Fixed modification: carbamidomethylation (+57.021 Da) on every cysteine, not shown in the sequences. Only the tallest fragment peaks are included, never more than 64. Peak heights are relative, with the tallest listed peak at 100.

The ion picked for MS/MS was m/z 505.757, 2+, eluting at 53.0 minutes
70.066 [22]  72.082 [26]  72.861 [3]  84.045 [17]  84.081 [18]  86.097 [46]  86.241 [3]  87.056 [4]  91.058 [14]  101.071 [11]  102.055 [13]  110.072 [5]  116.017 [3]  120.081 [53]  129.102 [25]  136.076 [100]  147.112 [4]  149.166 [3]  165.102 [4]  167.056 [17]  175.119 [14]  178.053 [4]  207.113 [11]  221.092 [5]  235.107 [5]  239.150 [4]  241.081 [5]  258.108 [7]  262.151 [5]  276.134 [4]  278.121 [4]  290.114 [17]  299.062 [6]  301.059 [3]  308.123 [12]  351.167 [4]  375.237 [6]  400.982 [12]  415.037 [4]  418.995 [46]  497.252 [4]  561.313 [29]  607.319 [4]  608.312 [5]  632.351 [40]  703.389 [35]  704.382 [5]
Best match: GSYAAWLSR
Assignment confidence: 99%
Formula: C46H67N13O13
Calculated monoisotopic mass: 1009.4981 Da
Share of listed intensity explained: 46%
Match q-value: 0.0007
Measured neutral mass: 1009.499 Da
Order not fixed by the main ion series: G1-Y3
Annotated peaks: 136.08 is immonium Y; 86.10 is immonium L/I; 632.35 is y5; 703.39 is y6; 561.31 is y4; 290.11 is b3-H2O; 175.12 is y1; 308.12 is b3; 207.11 is internal YA-CO; 375.24 is y3; 262.15 is y2; 235.11 is internal YA

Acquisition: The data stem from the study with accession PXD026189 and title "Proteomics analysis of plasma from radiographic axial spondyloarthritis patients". Taxon: Homo sapiens. Recorded for this sample: material: depleted plasma; treatment: adalimumab; clinical group: axial spondyloarthritis, responder. The peptides result from digestion with trypsin. The spectra were recorded on Q Exactive HF.